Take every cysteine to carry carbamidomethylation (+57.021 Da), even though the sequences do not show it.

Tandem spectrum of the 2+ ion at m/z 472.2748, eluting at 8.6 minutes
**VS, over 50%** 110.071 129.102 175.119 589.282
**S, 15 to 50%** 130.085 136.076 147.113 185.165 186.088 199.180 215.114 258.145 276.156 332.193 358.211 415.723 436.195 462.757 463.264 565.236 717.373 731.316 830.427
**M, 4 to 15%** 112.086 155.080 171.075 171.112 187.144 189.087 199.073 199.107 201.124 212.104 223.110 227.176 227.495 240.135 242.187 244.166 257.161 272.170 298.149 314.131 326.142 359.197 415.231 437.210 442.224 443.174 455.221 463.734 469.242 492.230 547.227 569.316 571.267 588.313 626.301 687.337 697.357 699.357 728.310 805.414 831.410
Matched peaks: y1 +K at 147.113, y2 +E at 276.156, y4 +TD at 492.230, y5 +P at 589.282, y6 +K at 717.373, y6++ at 359.197, b2 +IL at 227.176, y1-H2O at 129.102, y1-NH3 at 130.085, y2-H2O at 258.145, y5-H2O at 571.267, y6-H2O at 699.357, a2 at 199.180, prec-H2O++ at 463.264, internal PTDE at 443.174
Leading candidate: ILKPTDEK
Confidence: 99%
Other candidates: none close
Elemental formula: C42H74N10O14
Calculated mass: 942.5386 Da
Cleavages seen: 5 of 7
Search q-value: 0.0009
Organism: Bos taurus
Stretches of unproven order: T5-D6

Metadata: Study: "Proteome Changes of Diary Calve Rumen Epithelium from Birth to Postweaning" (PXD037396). The sample under study is from Bos taurus. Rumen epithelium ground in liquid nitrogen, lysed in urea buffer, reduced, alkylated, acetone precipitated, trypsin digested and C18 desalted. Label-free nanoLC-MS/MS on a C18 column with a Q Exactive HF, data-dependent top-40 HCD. The sample: strain: Holstein; material: rumen epithelium. Protease: trypsin. Mass spectrometer: Q Exactive HF. Fragmentation method: HCD.